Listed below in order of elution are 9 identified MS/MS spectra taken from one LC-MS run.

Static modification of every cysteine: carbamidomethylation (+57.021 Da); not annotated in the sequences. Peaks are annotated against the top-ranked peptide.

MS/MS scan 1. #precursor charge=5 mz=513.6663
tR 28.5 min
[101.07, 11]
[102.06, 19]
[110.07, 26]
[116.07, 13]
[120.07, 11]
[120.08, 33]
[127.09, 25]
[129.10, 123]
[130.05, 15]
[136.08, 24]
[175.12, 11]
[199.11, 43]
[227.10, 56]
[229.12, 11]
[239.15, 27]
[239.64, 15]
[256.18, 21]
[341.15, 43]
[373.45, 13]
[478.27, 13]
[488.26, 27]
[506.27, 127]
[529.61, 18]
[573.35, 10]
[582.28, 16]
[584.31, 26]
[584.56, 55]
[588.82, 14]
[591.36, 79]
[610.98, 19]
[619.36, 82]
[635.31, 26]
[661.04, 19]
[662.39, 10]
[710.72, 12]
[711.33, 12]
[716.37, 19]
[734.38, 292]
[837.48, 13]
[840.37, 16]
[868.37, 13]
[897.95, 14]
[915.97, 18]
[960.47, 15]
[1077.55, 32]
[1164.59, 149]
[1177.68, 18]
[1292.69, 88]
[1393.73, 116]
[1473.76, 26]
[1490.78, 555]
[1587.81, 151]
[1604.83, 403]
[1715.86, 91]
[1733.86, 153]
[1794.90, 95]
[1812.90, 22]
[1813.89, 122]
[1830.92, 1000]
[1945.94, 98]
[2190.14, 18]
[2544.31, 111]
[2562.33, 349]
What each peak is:
immonium E: 102.06
b2-NH3^2+: 120.08
immonium Y: 136.08
y1: 175.12
internal PT: 199.11
internal PE: 227.10
internal LD: 229.12
b2-NH3: 239.15
b2: 256.18
internal PEN: 341.15
b4-H2O: 488.26
b4: 506.27
a5: 591.36
y16^3+: 610.98
b5: 619.36
b6-H2O: 716.37
b6: 734.38
y16^2+: 915.97
b8: 960.47
y9: 1077.55
y10: 1164.59
y11: 1292.69
y12: 1393.73
y13-NH3: 1473.76
y13: 1490.78
y14-NH3: 1587.81
y14: 1604.83
y15-H2O: 1715.86
y15: 1733.86
y16-H2O: 1812.90
y16-NH3: 1813.89
y16: 1830.92
y17: 1945.94
Top candidate: VRYSLDPENPTKSCKSRGSNLR (99%)
Modifications: only the fixed ones; Calculated mass: 2563.2925 Da; Precursor mass error: +1.0 ppm; Residues the ladder does not order: V1-R2, Y3-S4, C14-L21

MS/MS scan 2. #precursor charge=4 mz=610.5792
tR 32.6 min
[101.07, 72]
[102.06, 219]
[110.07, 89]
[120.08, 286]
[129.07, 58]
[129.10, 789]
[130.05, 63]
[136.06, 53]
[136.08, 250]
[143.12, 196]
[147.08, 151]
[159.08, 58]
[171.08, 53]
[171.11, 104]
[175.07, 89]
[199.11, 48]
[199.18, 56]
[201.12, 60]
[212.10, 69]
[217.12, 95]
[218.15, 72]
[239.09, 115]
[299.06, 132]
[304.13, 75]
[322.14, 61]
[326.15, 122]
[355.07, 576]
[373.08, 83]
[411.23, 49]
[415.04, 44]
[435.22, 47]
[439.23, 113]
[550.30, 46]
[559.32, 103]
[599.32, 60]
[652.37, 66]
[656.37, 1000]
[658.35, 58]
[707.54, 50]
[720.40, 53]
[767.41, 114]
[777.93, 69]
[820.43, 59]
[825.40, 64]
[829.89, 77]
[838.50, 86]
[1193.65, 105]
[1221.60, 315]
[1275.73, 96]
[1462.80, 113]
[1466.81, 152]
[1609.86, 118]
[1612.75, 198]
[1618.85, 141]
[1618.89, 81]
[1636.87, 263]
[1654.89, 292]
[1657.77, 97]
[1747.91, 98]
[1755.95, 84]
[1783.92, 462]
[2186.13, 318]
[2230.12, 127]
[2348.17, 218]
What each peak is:
immonium Q: 101.07
immonium E: 102.06
immonium F: 120.08
immonium Y: 136.08
a2: 147.08
b2: 175.07
y2-NH3: 201.12
y2: 218.15
b3-H2O: 304.13
b3: 322.14
internal PNN: 326.15
b4: 435.22
internal PNNL: 439.23
y5: 559.32
y6: 656.37
y7-H2O: 767.41
b12: 1466.81
b14-H2O: 1636.87
b14: 1654.89
a15: 1755.95
b15: 1783.92
Top candidate: SSFLIKRNKQTYSTEPNNLKA (90%)
Modifications: none; Calculated mass: 2438.2918 Da; Precursor mass error: -1.7 ppm; Residues the ladder does not order: I5-Y12, S13-T14, N17-L19, K20-A21

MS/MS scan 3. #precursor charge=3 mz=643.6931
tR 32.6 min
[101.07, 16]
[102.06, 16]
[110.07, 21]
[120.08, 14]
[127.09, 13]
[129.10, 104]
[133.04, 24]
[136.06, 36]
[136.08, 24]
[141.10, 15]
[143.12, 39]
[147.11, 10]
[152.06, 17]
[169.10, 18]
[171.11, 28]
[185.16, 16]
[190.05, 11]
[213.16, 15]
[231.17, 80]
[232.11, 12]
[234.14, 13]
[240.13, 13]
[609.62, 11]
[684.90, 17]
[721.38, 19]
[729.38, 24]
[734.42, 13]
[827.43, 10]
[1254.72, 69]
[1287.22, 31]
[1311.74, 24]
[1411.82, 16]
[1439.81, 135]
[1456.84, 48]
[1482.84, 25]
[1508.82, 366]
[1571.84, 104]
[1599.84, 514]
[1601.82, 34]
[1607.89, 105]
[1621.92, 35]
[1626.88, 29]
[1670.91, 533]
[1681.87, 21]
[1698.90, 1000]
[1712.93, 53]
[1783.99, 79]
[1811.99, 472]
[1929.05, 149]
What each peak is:
immonium E: 102.06
immonium C(cam): 133.04
y2-H2O: 213.16
y2: 231.17
b11: 1254.72
b12: 1311.74
a14: 1411.82
b14: 1439.81
a15: 1571.84
b15: 1599.84
a16: 1670.91
b16-NH3: 1681.87
b16: 1698.90
a17: 1783.99
b17: 1811.99
Top candidate: SRRAEEKIKGVGGACVLV (90%)
Modifications: only the fixed ones; Calculated mass: 1928.0626 Da; Precursor mass error: -2.6 ppm; Residues the ladder does not order: S1-V11, G13-A14

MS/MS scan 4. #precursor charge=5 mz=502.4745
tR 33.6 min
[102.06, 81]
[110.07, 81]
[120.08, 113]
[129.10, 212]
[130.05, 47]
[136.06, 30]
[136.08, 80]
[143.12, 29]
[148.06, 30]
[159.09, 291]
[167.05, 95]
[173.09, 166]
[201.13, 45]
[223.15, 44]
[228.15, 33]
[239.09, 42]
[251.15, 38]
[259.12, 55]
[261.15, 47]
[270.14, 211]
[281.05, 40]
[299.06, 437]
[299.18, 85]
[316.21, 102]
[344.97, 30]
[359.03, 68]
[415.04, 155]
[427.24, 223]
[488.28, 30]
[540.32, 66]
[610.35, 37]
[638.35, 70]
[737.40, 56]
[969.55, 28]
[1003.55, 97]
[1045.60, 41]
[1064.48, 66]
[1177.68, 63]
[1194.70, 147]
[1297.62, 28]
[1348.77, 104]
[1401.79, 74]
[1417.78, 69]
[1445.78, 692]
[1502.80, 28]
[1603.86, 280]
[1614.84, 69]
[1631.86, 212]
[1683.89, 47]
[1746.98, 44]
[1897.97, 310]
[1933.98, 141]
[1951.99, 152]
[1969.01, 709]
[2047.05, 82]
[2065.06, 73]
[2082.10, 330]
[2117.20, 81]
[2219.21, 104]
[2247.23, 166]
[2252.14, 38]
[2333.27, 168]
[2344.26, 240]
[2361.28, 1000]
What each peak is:
immonium E: 102.06
y1-H2O: 130.05
y1: 148.06
b2: 228.15
b3: 299.18
b4: 427.24
b5: 540.32
b11-NH3: 1177.68
b11: 1194.70
y11-NH3: 1297.62
y16: 1897.97
y17-NH3: 1951.99
y17: 1969.01
y18-NH3: 2065.06
y18: 2082.10
b20: 2247.23
a21: 2333.27
b21-NH3: 2344.26
b21: 2361.28
Top candidate: RAAQLAIRVTNPNARLRSEENE (90%)
Modifications: none; Calculated mass: 2507.3317 Da; Precursor mass error: +1.8 ppm; Residues the ladder does not order: R1-A2, I7-N11, P12-E20

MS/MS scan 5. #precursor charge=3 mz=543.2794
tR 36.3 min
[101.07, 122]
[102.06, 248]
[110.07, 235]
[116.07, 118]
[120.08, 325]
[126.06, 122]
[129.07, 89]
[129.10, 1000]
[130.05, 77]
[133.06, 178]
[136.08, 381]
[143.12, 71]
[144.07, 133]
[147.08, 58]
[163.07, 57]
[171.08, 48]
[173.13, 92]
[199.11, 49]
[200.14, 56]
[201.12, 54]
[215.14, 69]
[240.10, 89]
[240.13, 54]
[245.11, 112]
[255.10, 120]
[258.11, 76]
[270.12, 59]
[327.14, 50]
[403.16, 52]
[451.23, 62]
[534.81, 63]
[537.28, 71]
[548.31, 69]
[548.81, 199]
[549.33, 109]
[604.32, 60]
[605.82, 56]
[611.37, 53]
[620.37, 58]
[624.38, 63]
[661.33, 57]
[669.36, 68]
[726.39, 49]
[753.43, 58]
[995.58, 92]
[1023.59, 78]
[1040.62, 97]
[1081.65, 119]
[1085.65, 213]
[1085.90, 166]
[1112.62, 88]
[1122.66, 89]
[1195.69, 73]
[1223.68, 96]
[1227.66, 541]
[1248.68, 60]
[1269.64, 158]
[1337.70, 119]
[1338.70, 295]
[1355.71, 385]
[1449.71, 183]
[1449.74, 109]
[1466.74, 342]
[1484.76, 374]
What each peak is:
immonium Q: 101.07
immonium E: 102.06
immonium H: 110.07
a1: 116.07
y1: 133.06
b1: 144.07
internal TL: 215.14
internal EQ-H2O: 240.10
a2: 245.11
b2-H2O: 255.10
internal EQ: 258.11
y2: 270.12
y3: 327.14
prec-H2O^3+: 537.28
y10^2+: 548.81
y11-NH3^2+: 605.82
y6: 669.36
y7: 726.39
y9: 995.58
y11: 1227.66
y12-H2O: 1337.70
y12-NH3: 1338.70
y12: 1355.71
y13-H2O: 1466.74
y13: 1484.76
Top candidate: (+42.01)-TEQMTLRGTLKGHN (99%)
Modifications: acetylation on the N-terminus; Calculated mass: 1626.8148 Da; Precursor mass error: +1.0 ppm; Residues the ladder does not order: L6-R7, T9-K11

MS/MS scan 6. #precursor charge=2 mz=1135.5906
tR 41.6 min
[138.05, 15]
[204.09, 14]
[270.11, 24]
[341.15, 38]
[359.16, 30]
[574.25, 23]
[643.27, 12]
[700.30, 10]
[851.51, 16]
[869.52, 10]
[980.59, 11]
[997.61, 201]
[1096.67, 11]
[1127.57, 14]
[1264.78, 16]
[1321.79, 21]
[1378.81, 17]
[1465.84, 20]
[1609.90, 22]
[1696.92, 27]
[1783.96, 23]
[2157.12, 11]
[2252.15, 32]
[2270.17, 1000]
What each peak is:
b3-H2O: 270.11
b4-H2O: 341.15
b4: 359.16
b6: 574.25
b7-H2O: 643.27
y9-NH3: 980.59
y9: 997.61
y10: 1096.67
y12: 1264.78
y13: 1321.79
y14: 1378.81
y15: 1465.84
y17: 1609.90
y18: 1696.92
y19: 1783.96
y23: 2157.12
prec: 2270.17
Top candidate: (+42.01)-ASSAQSSGSSGGPAVPTVQRGIVK (90%)
Modifications: acetylation on the N-terminus; Calculated mass: 2269.1662 Da; Precursor mass error: +0.2 ppm; Residues the ladder does not order: S2-A4, G8-S9, P13-A14, P16-K24

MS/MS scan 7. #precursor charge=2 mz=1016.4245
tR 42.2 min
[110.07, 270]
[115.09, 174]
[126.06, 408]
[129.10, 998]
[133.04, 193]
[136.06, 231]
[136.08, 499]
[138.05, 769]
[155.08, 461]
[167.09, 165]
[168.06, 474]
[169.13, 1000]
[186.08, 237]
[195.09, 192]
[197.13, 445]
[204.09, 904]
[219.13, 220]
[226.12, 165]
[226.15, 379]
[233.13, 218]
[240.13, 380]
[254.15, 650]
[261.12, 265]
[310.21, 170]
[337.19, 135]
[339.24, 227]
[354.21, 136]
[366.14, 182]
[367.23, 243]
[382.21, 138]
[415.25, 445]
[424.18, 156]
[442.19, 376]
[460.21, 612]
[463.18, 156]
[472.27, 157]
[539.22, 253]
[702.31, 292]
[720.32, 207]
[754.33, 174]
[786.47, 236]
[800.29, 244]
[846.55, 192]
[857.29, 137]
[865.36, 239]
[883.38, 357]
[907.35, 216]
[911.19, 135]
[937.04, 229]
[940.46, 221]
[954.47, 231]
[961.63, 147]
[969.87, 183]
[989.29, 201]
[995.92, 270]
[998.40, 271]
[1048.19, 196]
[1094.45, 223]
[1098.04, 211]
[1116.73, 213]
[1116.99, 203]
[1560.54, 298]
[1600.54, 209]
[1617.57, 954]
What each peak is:
immonium C(cam): 133.04
immonium Y: 136.08
y2: 219.13
b2-H2O: 240.13
internal GPV: 254.15
internal PVL: 310.21
internal GPVL: 367.23
internal QGPV: 382.21
y4: 415.25
internal PYY: 424.18
b4-H2O: 442.19
b4: 460.21
internal SDPY: 463.18
y5: 472.27
b6-H2O: 702.31
b6: 720.32
b13-H2O^2+: 800.29
b7-H2O: 865.36
b7: 883.38
b15^2+: 907.35
b8: 998.40
b9-H2O: 1094.45
b12: 1560.54
b13-NH3: 1600.54
b13: 1617.57
Top candidate: EKSDPYYDNCCQGPVLS (90%)
Modifications: only the fixed ones; Calculated mass: 2030.8350 Da; Precursor mass error: -0.3 ppm; Residues the ladder does not order: E1-D4, P5-Y6, N9-Q12, P14-V15, L16-S17

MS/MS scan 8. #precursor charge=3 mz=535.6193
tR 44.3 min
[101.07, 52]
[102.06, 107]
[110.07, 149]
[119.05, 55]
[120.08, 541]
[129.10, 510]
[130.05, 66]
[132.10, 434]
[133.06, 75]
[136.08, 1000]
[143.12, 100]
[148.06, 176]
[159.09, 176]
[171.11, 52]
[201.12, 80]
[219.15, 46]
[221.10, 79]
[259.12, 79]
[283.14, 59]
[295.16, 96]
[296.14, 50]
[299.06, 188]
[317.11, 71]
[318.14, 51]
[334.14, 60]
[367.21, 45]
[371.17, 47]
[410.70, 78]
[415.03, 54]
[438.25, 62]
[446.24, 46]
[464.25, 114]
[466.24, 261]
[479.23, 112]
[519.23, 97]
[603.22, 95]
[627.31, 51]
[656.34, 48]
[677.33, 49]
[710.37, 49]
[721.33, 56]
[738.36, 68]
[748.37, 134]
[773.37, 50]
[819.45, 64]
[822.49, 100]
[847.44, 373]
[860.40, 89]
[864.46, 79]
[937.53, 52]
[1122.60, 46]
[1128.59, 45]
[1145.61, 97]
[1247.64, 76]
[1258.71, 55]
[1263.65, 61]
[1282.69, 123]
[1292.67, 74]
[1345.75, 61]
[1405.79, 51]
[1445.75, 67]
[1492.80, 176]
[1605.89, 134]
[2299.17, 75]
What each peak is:
immonium H: 110.07
immonium F: 120.08
y1: 132.10
immonium Y: 136.08
a2: 143.12
b2: 171.11
internal IS: 201.12
internal APN: 283.14
y2: 295.16
internal SHA: 296.14
internal KTSF: 464.25
b5: 466.24
b8: 748.37
a9: 819.45
b9: 847.44
b13-H2O: 1292.67
Top candidate: GISHAPNAVKTSFYL (99%)
Modifications: none; Calculated mass: 1603.8358 Da; Precursor mass error: +0.1 ppm; Residues the ladder does not order: G1-I2, S3-A5, P6-A8, K10-F13

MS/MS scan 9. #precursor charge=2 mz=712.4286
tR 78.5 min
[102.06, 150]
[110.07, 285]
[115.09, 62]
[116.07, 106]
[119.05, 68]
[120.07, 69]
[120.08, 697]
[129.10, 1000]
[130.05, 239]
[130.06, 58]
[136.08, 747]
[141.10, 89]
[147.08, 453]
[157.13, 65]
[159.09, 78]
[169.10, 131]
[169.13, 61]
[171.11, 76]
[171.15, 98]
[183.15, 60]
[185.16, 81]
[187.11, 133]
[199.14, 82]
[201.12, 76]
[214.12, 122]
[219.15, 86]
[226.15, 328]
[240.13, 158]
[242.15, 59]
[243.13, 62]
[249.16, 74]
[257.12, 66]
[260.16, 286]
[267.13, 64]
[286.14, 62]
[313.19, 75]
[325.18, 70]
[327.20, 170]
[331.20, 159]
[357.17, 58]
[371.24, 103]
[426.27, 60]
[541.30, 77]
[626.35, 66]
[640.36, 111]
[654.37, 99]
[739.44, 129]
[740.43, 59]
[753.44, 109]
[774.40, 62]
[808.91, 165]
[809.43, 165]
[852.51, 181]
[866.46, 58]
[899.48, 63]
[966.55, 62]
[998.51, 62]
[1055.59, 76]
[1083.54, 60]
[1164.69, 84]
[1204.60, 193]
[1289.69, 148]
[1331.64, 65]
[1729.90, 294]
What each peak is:
immonium E: 102.06
y1-NH3: 130.05
y1: 147.08
a2: 171.15
b2: 199.14
y2-H2O: 242.15
y2-NH3: 243.13
y2: 260.16
b4: 327.20
b7: 626.35
b8: 739.44
b9: 852.51
b12: 1164.69
Top candidate: VVGAEVALLVNVLQ (98%)
Modifications: none; Calculated mass: 1422.8446 Da; Precursor mass error: -1.4 ppm; Residues the ladder does not order: G3-A4, E5-A7, V10-V12

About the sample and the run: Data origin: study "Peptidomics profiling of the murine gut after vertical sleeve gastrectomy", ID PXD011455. In terms of species, the sample is from Mus musculus. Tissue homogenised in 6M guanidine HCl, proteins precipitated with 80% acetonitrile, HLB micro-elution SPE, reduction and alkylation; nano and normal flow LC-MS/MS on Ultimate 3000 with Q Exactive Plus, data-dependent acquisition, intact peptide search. Sample conditions: extract: 80% acetonitrile supernatant, HLB solid phase extraction, reduced and alkylated peptides. Which protease was used? None; the peptides were measured undigested.